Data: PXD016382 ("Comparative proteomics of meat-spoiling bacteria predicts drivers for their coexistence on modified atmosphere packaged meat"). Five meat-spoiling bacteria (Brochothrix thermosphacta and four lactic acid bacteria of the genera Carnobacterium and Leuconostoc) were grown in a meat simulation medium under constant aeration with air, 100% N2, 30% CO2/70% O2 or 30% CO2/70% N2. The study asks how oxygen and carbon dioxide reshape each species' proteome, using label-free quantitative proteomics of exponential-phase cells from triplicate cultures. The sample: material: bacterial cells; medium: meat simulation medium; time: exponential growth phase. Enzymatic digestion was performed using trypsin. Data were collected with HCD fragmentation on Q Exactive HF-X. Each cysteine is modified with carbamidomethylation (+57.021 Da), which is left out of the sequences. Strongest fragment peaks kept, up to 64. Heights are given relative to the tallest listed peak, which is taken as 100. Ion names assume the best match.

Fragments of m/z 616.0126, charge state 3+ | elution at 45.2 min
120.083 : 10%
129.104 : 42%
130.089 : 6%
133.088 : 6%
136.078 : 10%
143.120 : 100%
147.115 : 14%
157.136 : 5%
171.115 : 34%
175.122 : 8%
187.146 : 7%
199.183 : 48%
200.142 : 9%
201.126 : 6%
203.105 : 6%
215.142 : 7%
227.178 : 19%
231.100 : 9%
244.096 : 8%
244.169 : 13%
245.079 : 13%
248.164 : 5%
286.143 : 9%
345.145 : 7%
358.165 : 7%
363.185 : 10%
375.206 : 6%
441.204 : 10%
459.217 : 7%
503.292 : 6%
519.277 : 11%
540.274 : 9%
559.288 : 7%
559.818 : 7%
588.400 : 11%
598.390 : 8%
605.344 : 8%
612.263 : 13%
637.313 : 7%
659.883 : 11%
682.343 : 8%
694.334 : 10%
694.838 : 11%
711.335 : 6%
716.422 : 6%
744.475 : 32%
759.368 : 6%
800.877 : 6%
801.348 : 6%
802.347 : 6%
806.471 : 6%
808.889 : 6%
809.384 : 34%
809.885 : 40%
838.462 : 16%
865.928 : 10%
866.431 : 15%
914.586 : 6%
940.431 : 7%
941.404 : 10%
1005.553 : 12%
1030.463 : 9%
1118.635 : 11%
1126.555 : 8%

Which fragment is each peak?
y1-H2O (129.104) | y1-NH3 (130.089) | a2 (143.120) | y1 (147.115) | b2 (171.115) | y2 (248.164) | b3 (286.143) | internal-DEL (358.165) | internal-DELT (459.217) | y10²⁺ (559.818) | y5 (605.344) | y12²⁺ (659.883) | y13²⁺ (716.422) | y15²⁺ (838.462) | y9 (1005.553) | y10 (1118.635)

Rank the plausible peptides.
AVDELTVISGQKPM[+15.9949]ITK - very high